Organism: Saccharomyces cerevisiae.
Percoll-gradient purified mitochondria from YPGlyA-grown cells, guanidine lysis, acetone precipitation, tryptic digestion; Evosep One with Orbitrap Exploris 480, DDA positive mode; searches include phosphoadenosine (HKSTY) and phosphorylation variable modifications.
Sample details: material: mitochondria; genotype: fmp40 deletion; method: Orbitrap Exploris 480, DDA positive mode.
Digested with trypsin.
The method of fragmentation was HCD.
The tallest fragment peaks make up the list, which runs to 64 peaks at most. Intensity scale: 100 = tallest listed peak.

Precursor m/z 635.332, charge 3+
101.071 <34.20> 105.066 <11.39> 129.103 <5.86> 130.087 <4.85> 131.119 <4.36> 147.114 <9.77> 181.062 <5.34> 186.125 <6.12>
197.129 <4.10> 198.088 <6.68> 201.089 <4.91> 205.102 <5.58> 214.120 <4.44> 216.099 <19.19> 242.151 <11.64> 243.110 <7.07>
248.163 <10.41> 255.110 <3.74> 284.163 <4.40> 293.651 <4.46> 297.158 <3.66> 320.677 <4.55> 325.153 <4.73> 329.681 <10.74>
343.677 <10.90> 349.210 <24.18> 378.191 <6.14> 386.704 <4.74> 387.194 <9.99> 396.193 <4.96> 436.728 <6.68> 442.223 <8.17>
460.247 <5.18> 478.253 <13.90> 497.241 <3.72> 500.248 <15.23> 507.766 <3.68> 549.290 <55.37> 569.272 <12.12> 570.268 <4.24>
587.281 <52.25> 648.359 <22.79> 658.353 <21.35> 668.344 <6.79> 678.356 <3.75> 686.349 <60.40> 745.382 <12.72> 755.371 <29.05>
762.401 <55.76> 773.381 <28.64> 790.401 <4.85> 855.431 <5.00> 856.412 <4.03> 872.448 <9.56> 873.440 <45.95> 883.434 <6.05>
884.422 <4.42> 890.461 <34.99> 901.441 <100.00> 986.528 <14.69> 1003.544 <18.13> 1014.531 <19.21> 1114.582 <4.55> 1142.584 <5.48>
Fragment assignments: 147.114 = y1, 248.163 = y2, 349.210 = y3, 478.253 = y4, 549.290 = y5, 648.359 = y6, 762.401 = y7, 890.461 = y8, 1003.544 = y9, 500.248 = b4, 587.281 = b5, 686.349 = b6, 343.677 = b6++, 773.381 = b7, 387.194 = b7++, 901.441 = b8, 1014.531 = b9, 507.766 = b9++, 1142.584 = b10, 678.356 = b12++, 129.103 = y1-H2O, 130.087 = y1-NH3, 745.382 = y7-NH3, 872.448 = y8-H2O, 873.440 = y8-NH3, 436.728 = y8-H2O++, 986.528 = y9-NH3, 1114.582 = y10-NH3, 255.110 = b2-NH3, 569.272 = b5-H2O, 668.344 = b6-H2O, 755.371 = b7-H2O, 378.191 = b7-H2O++, 883.434 = b8-H2O, 884.422 = b8-NH3, 442.223 = b8-H2O++, 658.353 = a6, 186.125 = int. NV-CO, 198.088 = int. SQ-H2O, 201.089 = int. AE, 214.120 = int. NV, 216.099 = int. SQ, 242.151 = int. QL, 243.110 = int. QN, 101.071 = Q immonium
Putative peptide: DRIDSVSQLQNVAETTK
Match probability: 0.99
Formula: C78H134N24O31
Theoretical neutral mass: 1902.9647 Da
Matched intensity: 89%
From protein: ATP synthase subunit 4, mitochondrial (ATP4, P05626)
Protein's organism: Saccharomyces cerevisiae